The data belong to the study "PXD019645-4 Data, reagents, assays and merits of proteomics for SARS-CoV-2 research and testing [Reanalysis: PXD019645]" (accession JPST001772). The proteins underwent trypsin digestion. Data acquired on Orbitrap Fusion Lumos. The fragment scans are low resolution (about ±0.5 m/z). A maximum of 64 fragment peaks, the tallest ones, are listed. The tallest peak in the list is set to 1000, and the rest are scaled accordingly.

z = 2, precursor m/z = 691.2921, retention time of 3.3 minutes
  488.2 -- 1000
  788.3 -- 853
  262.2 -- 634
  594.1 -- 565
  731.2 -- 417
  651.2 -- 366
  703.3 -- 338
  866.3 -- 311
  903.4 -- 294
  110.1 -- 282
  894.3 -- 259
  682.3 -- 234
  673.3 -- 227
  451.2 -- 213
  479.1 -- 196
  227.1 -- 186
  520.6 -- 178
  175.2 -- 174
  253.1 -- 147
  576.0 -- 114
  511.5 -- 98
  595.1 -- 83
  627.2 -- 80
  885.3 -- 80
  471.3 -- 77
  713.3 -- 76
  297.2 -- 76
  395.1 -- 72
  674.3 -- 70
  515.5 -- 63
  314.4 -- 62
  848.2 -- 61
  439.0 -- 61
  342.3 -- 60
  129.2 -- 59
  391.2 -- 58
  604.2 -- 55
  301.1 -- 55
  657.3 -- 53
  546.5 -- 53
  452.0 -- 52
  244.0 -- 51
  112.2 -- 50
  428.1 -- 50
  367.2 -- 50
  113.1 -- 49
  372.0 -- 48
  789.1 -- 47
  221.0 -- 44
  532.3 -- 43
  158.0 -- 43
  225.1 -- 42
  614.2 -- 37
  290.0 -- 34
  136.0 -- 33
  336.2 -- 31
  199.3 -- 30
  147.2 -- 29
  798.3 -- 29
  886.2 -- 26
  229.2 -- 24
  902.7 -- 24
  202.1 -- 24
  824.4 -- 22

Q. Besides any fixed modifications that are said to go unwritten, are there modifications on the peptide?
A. Yes, report cyclisation to pyroglutamate on the N-terminus.

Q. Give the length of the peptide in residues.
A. Length: 11 residues.

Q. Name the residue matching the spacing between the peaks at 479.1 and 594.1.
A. The gap equals 115.0 and corresponds to aspartate (D), which has a residue mass of 115.0.

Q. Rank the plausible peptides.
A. (-17.03)-QTEHDHYPESR
Estimated probability: 99%

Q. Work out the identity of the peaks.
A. 110.1 -> H immonium; 136.0 -> Y immonium; 158.0 -> y1-NH3; 175.2 -> y1; 262.2 -> y2; 391.2 -> y3; 451.2 -> a4; 479.1 -> b4; 488.2 -> y4; 520.6 -> y8++; 594.1 -> b5; 595.1 -> b5 isotope; 651.2 -> y5; 682.3 -> prec-H2O++; 713.3 -> b6-H2O; 731.2 -> b6; 788.3 -> y6; 885.3 -> y7-H2O; 886.2 -> y7-H2O isotope; 894.3 -> b7; 903.4 -> y7